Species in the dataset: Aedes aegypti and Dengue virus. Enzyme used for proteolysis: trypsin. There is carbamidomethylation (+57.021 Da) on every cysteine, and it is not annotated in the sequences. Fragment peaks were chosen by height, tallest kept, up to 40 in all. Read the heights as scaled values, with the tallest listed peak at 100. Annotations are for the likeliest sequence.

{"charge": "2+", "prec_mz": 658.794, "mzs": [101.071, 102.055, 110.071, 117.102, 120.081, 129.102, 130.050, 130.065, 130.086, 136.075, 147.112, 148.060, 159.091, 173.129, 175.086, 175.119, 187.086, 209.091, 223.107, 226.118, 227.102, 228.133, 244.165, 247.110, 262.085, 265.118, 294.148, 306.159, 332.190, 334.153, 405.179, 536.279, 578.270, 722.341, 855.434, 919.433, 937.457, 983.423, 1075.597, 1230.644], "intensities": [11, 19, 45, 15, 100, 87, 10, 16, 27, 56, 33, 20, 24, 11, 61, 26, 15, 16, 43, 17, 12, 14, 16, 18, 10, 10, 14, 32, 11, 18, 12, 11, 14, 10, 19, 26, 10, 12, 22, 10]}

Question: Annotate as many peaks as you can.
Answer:
147.112,y1+ +K
294.148,y2+ +M(ox)
536.279,y4+ +LE
722.341,y5+ +W
983.423,y7+ +NM(ox)
334.153,b2+ +FW
129.102,y1-H2O+
130.086,y1-NH3+
405.179,y3-H2O+
919.433,y7-CH4SO+
306.159,a2+
102.055,immonium E
120.081,immonium F
159.091,immonium W

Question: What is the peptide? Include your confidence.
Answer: FWNM(ox)WLEM(ox)K
P(correct): 0.99